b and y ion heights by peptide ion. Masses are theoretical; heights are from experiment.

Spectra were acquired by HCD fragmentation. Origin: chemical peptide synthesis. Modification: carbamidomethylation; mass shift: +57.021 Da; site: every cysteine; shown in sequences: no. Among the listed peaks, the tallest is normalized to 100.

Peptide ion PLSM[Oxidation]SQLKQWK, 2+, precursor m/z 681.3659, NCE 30
147.113[46%] <y1>
211.144[51%] <b2>
298.176[24%] <b3>
333.192[52%] <y2>
445.212[15%] <b4>
461.251[30%] <y3>
515.273[6%] <b9 2+>
532.244[6%] <b5>
576.298[100%] <y9 2+>
589.346[33%] <y4>
608.313[22%] <b10 2+>
632.840[37%] <y10 2+>
660.302[14%] <b6>
702.430[22%] <y5>
773.386[12%] <b7>
830.488[4%] <y6>
901.481[18%] <b8>
917.520[35%] <y7>
1029.540[17%] <b9>
1064.556[13%] <y8>
1151.588[70%] <y9>
1215.619[12%] <b10>
1264.672[6%] <y10>

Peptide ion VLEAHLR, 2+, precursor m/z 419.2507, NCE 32
175.119[14%] <y1>
213.160[17%] <b2>
248.653[4%] <y4 2+>
288.203[8%] <y2>
313.174[4%] <y5 2+>
342.202[2%] <b3>
369.716[16%] <y6 2+>
425.262[13%] <y3>
496.299[42%] <y4>
625.342[100%] <y5>
738.426[35%] <y6>

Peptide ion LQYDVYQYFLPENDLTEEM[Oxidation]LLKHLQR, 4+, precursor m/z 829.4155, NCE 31
175.119[5%] <y1>
242.150[14%] <b2>
277.164[1%] <y4 2+>
303.178[3%] <y2>
341.211[1%] <y5 2+>
405.213[3%] <b3>
416.262[5%] <y3>
520.240[4%] <b4>
527.813[1%] <y8 2+>
553.320[13%] <y4>
619.309[13%] <b5>
656.856[1%] <y10 2+>
661.339[45%] <y16 3+>
681.415[7%] <y5>
699.033[5%] <y17 3+>
707.380[5%] <y11 2+>
763.922[5%] <y12 2+>
782.372[7%] <b6>
794.500[3%] <y6>
821.435[4%] <y13 2+>
878.457[11%] <y14 2+>
907.584[2%] <y7>
910.430[19%] <b7>
942.978[6%] <y15 2+>
991.504[100%] <y16 2+>
1048.046[14%] <y17 2+>
1054.619[1%] <y8>
1073.494[16%] <b8>
1121.580[7%] <y18 2+>
1183.662[2%] <y9>
1203.112[5%] <y19 2+>
1220.562[7%] <b9>
1312.704[1%] <y10>
1333.646[1%] <b10>
1413.752[1%] <y11>
1526.836[1%] <y12>

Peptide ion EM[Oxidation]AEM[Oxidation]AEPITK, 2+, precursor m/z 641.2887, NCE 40
147.113[37%] <y1>
248.160[59%] <y2>
277.085[26%] <b2>
294.174[7%] <y5 2+>
348.122[35%] <b3>
458.297[100%] <y4>
477.165[6%] <b4>
587.340[6%] <y5>
658.377[13%] <y6>
805.412[9%] <y7>
934.455[7%] <y8>

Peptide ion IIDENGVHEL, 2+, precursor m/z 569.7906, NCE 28
132.102[1%] <y1>
227.175[23%] <b2>
261.145[1%] <y2>
342.202[6%] <b3>
398.203[28%] <y3>
439.722[1%] <b8 2+>
456.707[1%] <y8 2+>
471.245[1%] <b4>
497.272[2%] <y4>
504.243[1%] <b9 2+>
513.249[3%] <y9 2+>
554.293[7%] <y5>
585.288[1%] <b5>
642.309[1%] <b6>
668.336[11%] <y6>
741.378[1%] <b7>
797.379[10%] <y7>
878.437[1%] <b8>
912.406[100%] <y8>
1007.479[2%] <b9>
1025.490[20%] <y9>

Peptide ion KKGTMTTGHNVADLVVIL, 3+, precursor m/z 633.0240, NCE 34
129.102[21%] <b2 2+>
132.102[18%] <y1>
245.186[41%] <y2>
257.197[5%] <b2>
344.254[1%] <y3>
415.266[1%] <b4>
471.745[1%] <b9 2+>
528.766[6%] <b10 2+>
546.307[2%] <b5>
578.301[12%] <b11 2+>
613.819[7%] <b12 2+>
647.354[1%] <b6>
671.333[69%] <b13 2+>
727.875[100%] <b14 2+>
748.402[2%] <b7>
777.409[92%] <b15 2+>
805.424[2%] <b8>
826.943[31%] <b16 2+>
883.485[2%] <b17 2+>
942.483[2%] <b9>
1056.526[1%] <b10>
1155.594[1%] <b11>
1341.658[1%] <b13>

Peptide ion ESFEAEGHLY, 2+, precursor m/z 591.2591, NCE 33
182.081[10%] <y1>
217.082[20%] <b2>
295.165[7%] <y2>
364.150[8%] <b3>
432.224[19%] <y3>
489.246[38%] <y4>
618.288[41%] <y5>
689.325[100%] <y6>
818.368[58%] <y7>
965.436[26%] <y8>
1052.468[7%] <y9>

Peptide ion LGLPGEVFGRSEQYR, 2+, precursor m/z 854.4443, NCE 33
171.113[20%] <b2>
175.119[82%] <y1>
284.197[11%] <b3>
338.182[12%] <y2>
381.250[2%] <b4>
448.223[7%] <y7 2+>
466.241[48%] <y3>
521.757[6%] <y8 2+>
567.314[9%] <b6>
571.291[56%] <y9 2+>
595.283[6%] <y4>
635.812[2%] <y10 2+>
664.323[4%] <y11 2+>
666.382[4%] <b7>
682.315[25%] <y5>
685.857[1%] <b13 2+>
712.849[100%] <y12 2+>
769.392[17%] <y13 2+>
797.902[10%] <y14 2+>
813.451[2%] <b8>
838.417[3%] <y6>
895.438[4%] <y7>
1042.506[3%] <y8>
1113.605[2%] <b11>
1141.575[3%] <y9>
1242.648[13%] <b12>
1327.639[2%] <y11>
1370.706[4%] <b13>
1424.692[6%] <y12>
1533.770[10%] <b14>

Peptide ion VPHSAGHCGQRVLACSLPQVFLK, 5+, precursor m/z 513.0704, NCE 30
147.113[28%] <y1>
197.128[11%] <b2>
260.197[10%] <y2>
334.187[5%] <b3>
343.672[4%] <b7 2+>
366.226[59%] <y6 2+>
407.265[18%] <y3>
423.687[4%] <b8 2+>
467.239[9%] <b13 3+>
490.918[20%] <b14 3+>
506.334[24%] <y4>
544.261[26%] <b15 3+>
573.272[7%] <b16 3+>
594.278[4%] <b11 2+>
634.392[15%] <y5>
700.354[9%] <b13 2+>
731.445[100%] <y6>
735.873[15%] <b14 2+>
815.888[22%] <b15 2+>
859.404[20%] <b16 2+>
915.946[5%] <b17 2+>

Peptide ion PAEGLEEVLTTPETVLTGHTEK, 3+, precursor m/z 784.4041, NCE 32
147.113[11%] <y1>
169.097[20%] <b2>
298.140[22%] <b3>
355.161[11%] <b4>
377.203[8%] <y3>
468.245[19%] <b5>
493.269[5%] <y9 2+>
514.262[13%] <y4>
571.283[28%] <y5>
597.288[33%] <b6>
606.317[60%] <y11 2+>
656.841[15%] <y12 2+>
672.331[41%] <y6>
707.365[5%] <y13 2+>
726.330[62%] <b7>
785.415[49%] <y7>
825.399[74%] <b8>
884.484[25%] <y8>
938.483[27%] <b9>
985.531[40%] <y9>
1039.531[8%] <b10>
1114.574[16%] <y10>
1140.578[8%] <b11>
1211.627[100%] <y11>
1312.674[15%] <y12>
1413.722[19%] <y13>
1526.806[4%] <y14>

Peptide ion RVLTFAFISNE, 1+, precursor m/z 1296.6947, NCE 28
256.177[16%] <b2>
369.261[16%] <b3>
617.377[26%] <b5>
688.414[17%] <b6>
835.482[17%] <b7>
948.567[34%] <b8>
1035.599[30%] <b9>
1149.641[100%] <b10>

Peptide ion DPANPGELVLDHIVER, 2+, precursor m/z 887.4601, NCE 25
175.119[5%] <y1>
213.087[2%] <b2>
284.124[12%] <b3>
304.162[2%] <y2>
398.167[35%] <b4>
403.230[4%] <y3>
653.373[11%] <y5>
681.284[5%] <b7>
688.880[56%] <y12 2+>
745.902[31%] <y13 2+>
768.400[7%] <y6>
781.420[13%] <y14 2+>
794.368[6%] <b8>
829.947[100%] <y15 2+>
881.484[16%] <y7>
893.436[7%] <b9>
980.552[11%] <y8>
1006.520[3%] <b10>
1093.636[15%] <y9>
1222.679[3%] <y10>
1279.700[6%] <y11>
1376.753[51%] <y12>
1490.796[3%] <y13>

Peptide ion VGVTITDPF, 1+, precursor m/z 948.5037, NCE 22
263.139[11%] <y2>
357.213[3%] <b4>
378.166[4%] <y3>
470.297[19%] <b5>
479.214[7%] <y4>
571.345[9%] <b6>
592.298[5%] <y5>
686.372[100%] <b7>
693.345[8%] <y6>
783.425[4%] <b8>